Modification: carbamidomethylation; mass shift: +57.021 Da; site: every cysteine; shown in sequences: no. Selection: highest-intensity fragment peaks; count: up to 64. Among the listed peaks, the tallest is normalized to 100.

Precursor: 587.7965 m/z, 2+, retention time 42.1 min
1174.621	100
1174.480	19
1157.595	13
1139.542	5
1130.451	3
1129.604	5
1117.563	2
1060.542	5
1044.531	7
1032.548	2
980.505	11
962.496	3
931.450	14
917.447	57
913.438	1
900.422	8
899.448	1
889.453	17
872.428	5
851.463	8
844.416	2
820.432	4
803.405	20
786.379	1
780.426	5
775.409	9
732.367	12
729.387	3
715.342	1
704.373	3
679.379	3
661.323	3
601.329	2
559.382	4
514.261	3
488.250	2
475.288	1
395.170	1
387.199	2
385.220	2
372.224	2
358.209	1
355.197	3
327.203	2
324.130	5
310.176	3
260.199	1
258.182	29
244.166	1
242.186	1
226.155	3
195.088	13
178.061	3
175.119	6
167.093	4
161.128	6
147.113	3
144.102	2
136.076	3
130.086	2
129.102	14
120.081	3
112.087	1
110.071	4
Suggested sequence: GHEATGFGGTLK
Probability correct: 0.90
Other possibilities: nothing close
Monoisotopic mass: 1173.5778 Da; Explained intensity: 18%; Cleavages seen: 8 of 11; Order not shown by the fragments: G6-F7, G8-T10
Ions assigned: immonium H at 110.071, immonium F at 120.081, y1-H2O at 129.102, y1-NH3 at 130.086, y1 at 147.113, a2 at 167.093, b2 at 195.088, y2-H2O at 242.186, y2 at 260.199, b3 at 324.130, b4 at 395.170, y5 at 475.288, y7 at 679.379, y8 at 780.426, y9 at 851.463, y10-H2O at 962.496, y10 at 980.505, y11 at 1117.563

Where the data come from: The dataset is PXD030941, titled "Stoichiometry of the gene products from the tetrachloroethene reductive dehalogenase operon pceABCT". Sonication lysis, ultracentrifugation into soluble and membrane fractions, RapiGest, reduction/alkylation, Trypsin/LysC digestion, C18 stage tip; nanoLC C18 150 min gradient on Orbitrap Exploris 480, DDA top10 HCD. Peptides were generated by digestion with trypsin. Source instrument: Orbitrap Exploris 480.